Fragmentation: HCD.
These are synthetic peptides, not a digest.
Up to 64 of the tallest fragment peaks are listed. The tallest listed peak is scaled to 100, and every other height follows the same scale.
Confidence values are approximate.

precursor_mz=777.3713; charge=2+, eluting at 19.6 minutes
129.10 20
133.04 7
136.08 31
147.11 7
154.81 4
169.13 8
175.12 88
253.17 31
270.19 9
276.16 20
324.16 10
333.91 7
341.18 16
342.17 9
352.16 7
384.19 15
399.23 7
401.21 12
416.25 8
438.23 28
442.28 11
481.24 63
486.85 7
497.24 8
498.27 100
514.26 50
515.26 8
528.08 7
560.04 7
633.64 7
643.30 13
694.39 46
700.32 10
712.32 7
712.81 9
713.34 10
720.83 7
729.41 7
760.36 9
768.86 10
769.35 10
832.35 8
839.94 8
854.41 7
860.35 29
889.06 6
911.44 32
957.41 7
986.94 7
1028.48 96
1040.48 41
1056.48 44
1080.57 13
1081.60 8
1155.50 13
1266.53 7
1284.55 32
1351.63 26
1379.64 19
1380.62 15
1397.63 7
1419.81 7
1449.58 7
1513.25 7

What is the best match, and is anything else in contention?
LREDEGC[+57.0215]PVPPER
Estimated probability: 99%
Next best: -

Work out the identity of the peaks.
  498.27 y4
  1028.48 a9
  175.12 y1
  481.24 y4-NH3
  514.26 b4
  694.39 y6
  1056.48 b9
  1040.48 y9
  911.44 y8
  1284.55 y11
  253.17 b2-NH3
  860.35 b7
  1351.63 a12
  1379.64 b12
  384.19 y3-NH3
  643.30 b5
  1155.50 y10
  401.21 y3
  768.86 precursor-NH3^2
  324.16 PPE internal
  700.32 b6
  270.19 b2
  497.24 b4-NH3
  712.32 y12-NH3^2
  957.41 b8
  854.41 y7
  720.83 y12^2
  399.23 b3
  1266.53 y11-H2O
  133.04 immonium C(cam)

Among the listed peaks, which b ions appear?
b2, b3, b4, b5, b6, b7, b8, b9 and b12.

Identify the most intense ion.
m/z 498.27 is labelled y4, which refers to the last 4 residues (PPER), charge 1+.

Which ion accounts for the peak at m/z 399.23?
You are looking at b3 at m/z 399.23, which corresponds to the first 3 residues (LRE), charge 1+.

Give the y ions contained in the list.
y1, y3, y4, y6, y7, y8, y9, y10, y11 and y12.